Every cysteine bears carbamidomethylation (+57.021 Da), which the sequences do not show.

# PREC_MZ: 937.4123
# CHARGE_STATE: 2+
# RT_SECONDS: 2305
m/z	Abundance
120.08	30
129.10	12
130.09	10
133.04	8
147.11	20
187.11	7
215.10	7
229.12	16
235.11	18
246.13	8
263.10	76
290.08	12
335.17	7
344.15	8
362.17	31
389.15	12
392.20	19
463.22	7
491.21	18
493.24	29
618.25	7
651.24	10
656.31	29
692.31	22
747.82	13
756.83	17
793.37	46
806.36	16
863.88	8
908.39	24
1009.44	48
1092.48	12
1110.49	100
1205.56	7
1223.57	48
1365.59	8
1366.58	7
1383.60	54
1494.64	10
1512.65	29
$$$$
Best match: FDVECLTTDHYTGGMK (prob. 0.99)
Calculated monoisotopic mass: 1872.8022 Da; Bond coverage: 14 of 15; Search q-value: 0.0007; Protein: Ceruloplasmin (Cp, Q61147); Precursor neutral mass: 1872.810 Da; Cleavage: one end was not made by the enzyme; Order taken from the database: G14-M15
Annotated peaks:
| m/z | ion |
|---|---|
| 1110.49 | y_10 |
| 263.10 | b_2 |
| 1383.60 | y_12 |
| 1223.57 | y_11 |
| 1009.44 | y_9 |
| 793.37 | y_7 |
| 362.17 | b_3 |
| 120.08 | immonium F |
| 493.24 | y_5 |
| 656.31 | y_6 |
| 1512.65 | y_13 |
| 908.39 | y_8 |
| 692.31 | y_12²⁺ |
| 147.11 | y_1 |
| 392.20 | y_4 |
| 491.21 | b_4 |
| 235.11 | a_2 |
| 756.83 | y_13²⁺ |
| 806.36 | y_14²⁺ |
| 229.12 | int(VE) |
| 747.82 | y_13-H2O²⁺ |
| 129.10 | y_1-H2O |
| 290.08 | int(EC) |
| 389.15 | int(VEC) |
| 1092.48 | y_10-H2O |
| 130.09 | y_1-NH3 |
| 651.24 | b_5 |
| 1494.64 | y_13-H2O |
| 133.04 | immonium C(cam) |
| 344.15 | int(DVE) |
| 1365.59 | y_12-H2O |
| 863.88 | y_15²⁺ |
| 187.11 | int(DV-CO) |
| 1366.58 | y_12-NH3 |
| 215.10 | int(DV) |
| 335.17 | y_3 |
| 463.22 | a_4 |
| 1205.56 | y_11-H2O |

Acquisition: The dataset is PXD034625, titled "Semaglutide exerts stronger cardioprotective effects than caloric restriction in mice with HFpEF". The biological source of the sample is Mus musculus. Sample details: material: blood plasma. Peptides were produced with trypsin as the protease. Fragmentation = HCD.